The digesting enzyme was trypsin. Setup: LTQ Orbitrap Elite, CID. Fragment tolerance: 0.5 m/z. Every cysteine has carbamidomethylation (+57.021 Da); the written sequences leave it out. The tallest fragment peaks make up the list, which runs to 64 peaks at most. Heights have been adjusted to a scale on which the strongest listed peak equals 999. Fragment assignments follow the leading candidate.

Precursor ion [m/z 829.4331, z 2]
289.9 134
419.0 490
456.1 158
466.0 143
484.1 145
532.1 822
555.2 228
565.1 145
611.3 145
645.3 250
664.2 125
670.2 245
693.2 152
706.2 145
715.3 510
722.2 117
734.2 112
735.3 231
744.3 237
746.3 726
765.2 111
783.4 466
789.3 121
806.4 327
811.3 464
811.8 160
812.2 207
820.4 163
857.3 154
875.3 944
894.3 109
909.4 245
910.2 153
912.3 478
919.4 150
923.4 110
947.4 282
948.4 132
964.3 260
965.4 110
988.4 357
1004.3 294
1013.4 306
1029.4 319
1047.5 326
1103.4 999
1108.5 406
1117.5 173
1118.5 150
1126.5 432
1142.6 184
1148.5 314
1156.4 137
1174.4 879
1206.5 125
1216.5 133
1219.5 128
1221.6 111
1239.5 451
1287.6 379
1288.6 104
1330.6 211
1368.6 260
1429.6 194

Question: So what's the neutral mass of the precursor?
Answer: A neutral mass of 1656.852 Da follows from (m/z − 1.00728) × 2.

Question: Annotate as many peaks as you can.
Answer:
289.9 y2
419.0 y3
532.1 y4
645.3 y5
746.3 y6
875.3 y7
988.4 y8
1103.4 y9
1174.4 y10
1287.6 y11
744.3 y13++
484.1 b5
555.2 b6
670.2 b7
783.4 b8
912.3 b9
1013.4 b10
1126.5 b11
1239.5 b12
1368.6 b13
857.3 y7-H2O
765.2 b8-H2O
894.3 b9-H2O
1108.5 b11-H2O
1221.6 b12-H2O
456.1 a5
820.4 prec-H2O++
1288.6 y11 iso1

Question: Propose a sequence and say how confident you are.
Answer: AVAELADLETLLEDR (99%)

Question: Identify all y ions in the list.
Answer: y2, y3, y4, y5, y6, y7, y8, y9, y10, y11 and y13.

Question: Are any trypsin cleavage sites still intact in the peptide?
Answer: No site was missed.

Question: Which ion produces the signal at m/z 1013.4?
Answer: The m/z 1013.4 peak is b10, meaning the first 10 residues (AVAELADLET), charge 1+.

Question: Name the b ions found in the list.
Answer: b5, b6, b7, b8, b9, b10, b11, b12 and b13.